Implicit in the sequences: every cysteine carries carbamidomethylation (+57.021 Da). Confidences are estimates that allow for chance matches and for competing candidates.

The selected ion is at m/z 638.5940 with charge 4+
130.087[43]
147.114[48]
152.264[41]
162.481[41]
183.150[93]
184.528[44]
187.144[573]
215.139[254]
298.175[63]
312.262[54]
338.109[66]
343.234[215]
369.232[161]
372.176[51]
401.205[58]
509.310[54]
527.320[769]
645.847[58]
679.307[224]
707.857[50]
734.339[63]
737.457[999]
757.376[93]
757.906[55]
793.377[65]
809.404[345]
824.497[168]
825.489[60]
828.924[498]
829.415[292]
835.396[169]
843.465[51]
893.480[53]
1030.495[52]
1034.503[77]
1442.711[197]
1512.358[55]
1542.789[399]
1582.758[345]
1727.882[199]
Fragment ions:
y1-NH3	130.09
y1	147.11
a2	187.14
b2	215.14
internal SPL	298.18
y3	343.23
y7(2+)	369.23
b4	401.21
y5-H2O	509.31
y5	527.32
y7	737.46
y8	824.50
b15(2+)	828.92
b8	893.48
b14	1542.79
b16	1727.88
Sequence: TLADLHIEGIHDLNNASPLPSPVK
Est. probability: 90%
Calculated mass: 2550.3442 Da
Mass error: +1.1 ppm
Neutral mass: 2550.347 Da

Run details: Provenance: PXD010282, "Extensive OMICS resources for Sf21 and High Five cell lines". The study covers Spodoptera frugiperda and Trichoplusia ni. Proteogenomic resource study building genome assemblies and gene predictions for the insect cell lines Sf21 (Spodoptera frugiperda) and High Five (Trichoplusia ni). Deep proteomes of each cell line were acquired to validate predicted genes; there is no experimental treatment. Recorded for this sample: strain: High Five; material: cells; extract: tryptic peptides, high pH reversed-phase prefractionated; method: MaxQuant Andromeda peak list, HCD FTMS. Digestion of the proteins employed trypsin. These are deconvoluted peaks, so an ion of higher charge, the precursor included, can appear at its 1+ m/z.